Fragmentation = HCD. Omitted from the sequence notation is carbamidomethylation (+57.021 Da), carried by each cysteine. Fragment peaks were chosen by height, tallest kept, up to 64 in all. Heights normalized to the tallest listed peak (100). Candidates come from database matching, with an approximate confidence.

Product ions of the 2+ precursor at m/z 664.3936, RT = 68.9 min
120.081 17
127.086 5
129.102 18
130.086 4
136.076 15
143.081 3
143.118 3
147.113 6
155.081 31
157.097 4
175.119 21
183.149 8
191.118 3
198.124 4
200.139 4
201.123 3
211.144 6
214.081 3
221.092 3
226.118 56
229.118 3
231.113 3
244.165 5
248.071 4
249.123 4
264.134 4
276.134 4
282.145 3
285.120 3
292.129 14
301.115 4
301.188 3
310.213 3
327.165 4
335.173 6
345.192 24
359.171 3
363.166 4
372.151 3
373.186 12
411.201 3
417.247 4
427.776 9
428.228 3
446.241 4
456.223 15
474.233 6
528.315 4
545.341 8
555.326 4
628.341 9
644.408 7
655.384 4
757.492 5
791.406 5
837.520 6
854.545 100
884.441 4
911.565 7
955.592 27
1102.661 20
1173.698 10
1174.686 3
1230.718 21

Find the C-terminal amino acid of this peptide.
Residue: arginine (R).

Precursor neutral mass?
1326.773 Da. Working: subtract the proton mass 1.00728 from the m/z, then multiply by 2.

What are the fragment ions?
y(7) = 854.545 | b(3) = 226.118 | b(2) = 155.081 | y(8) = 955.592 | a(4) = 345.192 | y(1) = 175.119 | y(11) = 1230.718 | y(9) = 1102.661 | imm F = 120.081 | b(5)-H2O = 456.223 | b(4) = 373.186 | y(10) = 1173.698 | y(7)²⁺ = 427.776 | PL-CO internal = 183.149 | y(4) = 545.341 | y(5) = 644.408 | PL internal = 211.144 | b(5) = 474.233 | y(7)-NH3 = 837.520 | a(2) = 127.086 | y(6) = 757.492 | parent-H2O²⁺ = 655.384 | FT internal = 249.123 | y(3) = 417.247 | a(3) = 198.124 | a(5) = 446.241 | y(4)-NH3 = 528.315 | GAF internal = 276.134 | FT-H2O internal = 231.113 | PLV internal = 310.213

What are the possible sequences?
PGAFTPLVKLER
How sure: 99%
Close rivals: none found

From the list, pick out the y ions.
y1, y3, y4, y5, y6, y7, y8, y9, y10 and y11.

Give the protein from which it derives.
Decorin (DCN, P07585), residues 122 to 133.

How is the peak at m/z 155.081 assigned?
mz=155.081; ion=b(2); description=the first 2 residues (PG), charge 1+